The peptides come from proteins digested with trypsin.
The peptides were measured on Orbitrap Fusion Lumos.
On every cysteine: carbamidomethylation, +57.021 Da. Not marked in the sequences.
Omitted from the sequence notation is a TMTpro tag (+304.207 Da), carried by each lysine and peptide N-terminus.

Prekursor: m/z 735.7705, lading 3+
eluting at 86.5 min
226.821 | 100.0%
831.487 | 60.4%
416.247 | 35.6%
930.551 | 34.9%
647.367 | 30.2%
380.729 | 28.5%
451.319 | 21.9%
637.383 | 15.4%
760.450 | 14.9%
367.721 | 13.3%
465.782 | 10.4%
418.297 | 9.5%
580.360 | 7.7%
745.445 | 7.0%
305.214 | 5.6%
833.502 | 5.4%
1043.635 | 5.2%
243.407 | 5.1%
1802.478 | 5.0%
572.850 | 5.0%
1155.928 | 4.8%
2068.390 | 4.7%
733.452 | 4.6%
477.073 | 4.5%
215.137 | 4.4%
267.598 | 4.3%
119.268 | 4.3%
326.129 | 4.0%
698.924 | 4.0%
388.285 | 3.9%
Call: LDNIAVITIDVPGEK
P(correct): 99%
Mods: only the fixed ones; Molecular formula: C87[13C]14H171N19[15N]4O30; Bond coverage: 11 of 14; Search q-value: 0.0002; Order taken from the database: D2-N3, T8-D10
What each peak is:
m/z 451.319: y1
m/z 580.360: y2
m/z 637.383: y3
m/z 367.721: y4^2+
m/z 833.502: y5
m/z 418.297: b1
m/z 647.367: b3
m/z 760.450: b4
m/z 831.487: b5
m/z 930.551: b6
m/z 1043.635: b7
m/z 215.137: IT internal
m/z 305.214: intact tag